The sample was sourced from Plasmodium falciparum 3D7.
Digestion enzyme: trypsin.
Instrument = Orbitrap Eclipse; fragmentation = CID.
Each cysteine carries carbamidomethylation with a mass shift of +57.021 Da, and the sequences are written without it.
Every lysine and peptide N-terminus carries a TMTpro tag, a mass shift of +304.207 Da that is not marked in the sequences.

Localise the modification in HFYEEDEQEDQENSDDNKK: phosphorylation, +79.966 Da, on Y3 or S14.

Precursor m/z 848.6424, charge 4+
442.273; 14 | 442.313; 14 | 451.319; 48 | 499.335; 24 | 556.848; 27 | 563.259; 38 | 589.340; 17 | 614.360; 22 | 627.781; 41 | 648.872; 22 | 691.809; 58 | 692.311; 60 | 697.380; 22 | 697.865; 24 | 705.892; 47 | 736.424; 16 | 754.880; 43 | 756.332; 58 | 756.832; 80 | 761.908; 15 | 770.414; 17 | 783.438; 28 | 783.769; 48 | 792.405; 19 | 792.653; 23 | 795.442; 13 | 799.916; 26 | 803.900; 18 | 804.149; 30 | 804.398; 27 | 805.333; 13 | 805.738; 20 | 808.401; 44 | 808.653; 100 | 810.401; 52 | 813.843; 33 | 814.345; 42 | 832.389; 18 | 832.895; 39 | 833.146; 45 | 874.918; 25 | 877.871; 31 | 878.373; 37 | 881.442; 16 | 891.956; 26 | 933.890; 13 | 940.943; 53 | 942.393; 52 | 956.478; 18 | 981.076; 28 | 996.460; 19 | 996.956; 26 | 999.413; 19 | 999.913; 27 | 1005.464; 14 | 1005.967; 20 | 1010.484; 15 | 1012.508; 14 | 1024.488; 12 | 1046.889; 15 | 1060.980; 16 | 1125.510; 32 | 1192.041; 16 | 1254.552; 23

Site = S14; peptide = HFYEEDEQEDQENS[+79.9663]DDNKK. ion(s): b8(2+) at 691.809, b9(2+) at 756.332 and y10(2+) at 940.943 | fits: S14 | does not fit: Y3.

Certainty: 99%
Peak labels: b1 = 442.273, y2(2+) = 442.313, y1 = 451.319, y3(2+) = 499.335, y4(2+) = 556.848, b6(2+) = 563.259, b2 = 589.340, y5(2+) = 614.360, b7(2+) = 627.781, y6-H3PO4(2+) = 648.872, b8(2+) = 691.809, b8(2+) isotope = 692.311, y6(2+) = 697.865, y7-H3PO4(2+) = 705.892, y7(2+) = 754.880, b9(2+) = 756.332, b9(2+) isotope = 756.832, y8-H3PO4(2+) = 770.414, b10-NH3(2+) = 805.333, y8-H2O(2+) = 810.401, b10(2+) = 813.843, b10(2+) isotope = 814.345, y9-NH3(2+) = 874.918, b11(2+) = 877.871, b11(2+) isotope = 878.373, b4 = 881.442, y10-H3PO4(2+) = 891.956, y10(2+) = 940.943, b12(2+) = 942.393, y11-H3PO4(2+) = 956.478, b18(3+) = 981.076, y11-H2O(2+) = 996.460, y11-NH3(2+) = 996.956, b13(2+) = 999.413, b13(2+) isotope = 999.913, y11(2+) = 1005.464, y11(2+) isotope = 1005.967, b5 = 1010.484, y12-NH3(2+) = 1060.980, b6 = 1125.510, b7 = 1254.552